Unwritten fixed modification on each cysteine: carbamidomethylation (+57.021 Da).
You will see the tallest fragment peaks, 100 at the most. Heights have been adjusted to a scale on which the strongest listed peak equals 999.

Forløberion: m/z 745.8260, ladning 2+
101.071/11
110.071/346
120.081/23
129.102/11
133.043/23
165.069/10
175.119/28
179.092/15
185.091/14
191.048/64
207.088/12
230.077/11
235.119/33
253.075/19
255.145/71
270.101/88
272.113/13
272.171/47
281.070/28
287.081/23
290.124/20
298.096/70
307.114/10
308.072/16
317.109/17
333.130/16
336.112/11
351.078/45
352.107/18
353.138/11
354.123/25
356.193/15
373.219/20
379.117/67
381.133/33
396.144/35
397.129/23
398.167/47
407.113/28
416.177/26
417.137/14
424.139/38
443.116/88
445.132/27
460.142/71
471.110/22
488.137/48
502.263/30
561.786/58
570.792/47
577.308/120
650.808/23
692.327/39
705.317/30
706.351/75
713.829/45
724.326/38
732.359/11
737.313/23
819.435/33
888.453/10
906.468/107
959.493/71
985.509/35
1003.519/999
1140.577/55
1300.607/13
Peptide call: [Carbamyl]-M[Oxidation]CHPSIEGFTPR
Estimated probability: 0.99
Close rivals: n/a
Modifications: carbamylation on the N-terminus and oxidation on M1; Chemical formula: C62H95N19O20S2; Calculated monoisotopic mass: 1489.6442 Da; Precursor error: -4.5 ppm; Backbone bonds with an ion: 10 of 11; Neutral mass: 1489.637 Da; Stretches of unproven order: G8-F9
Fragment assignments: 110.071 = H immonium, 120.081 = F immonium, 133.043 = C(cam) immonium, 175.119 = y1, 185.091 = int. PS, 191.048 = b1, 235.119 = int. HP, 255.145 = y2-NH3, 270.101 = int. CH-CO, 272.171 = y2, 287.081 = b2-CH4SO, 298.096 = int. CH, 351.078 = b2, 356.193 = y3-NH3, 373.219 = y3, 424.139 = b3-CH4SO, 460.142 = a3, 488.137 = b3, 502.263 = y9 2+, 561.786 = y10-H2O 2+, 570.792 = y10 2+, 577.308 = y5, 650.808 = y11 2+, 706.351 = y6, 713.829 = p-CH4SO 2+, 737.313 = p-NH3 2+, 819.435 = y7, 888.453 = y8-H2O, 906.468 = y8, 985.509 = y9-H2O, 1003.519 = y9, 1140.577 = y10, 1300.607 = y11

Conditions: The sample was taken from Homo sapiens. Enzyme: trypsin. Fragmentation mode: HCD.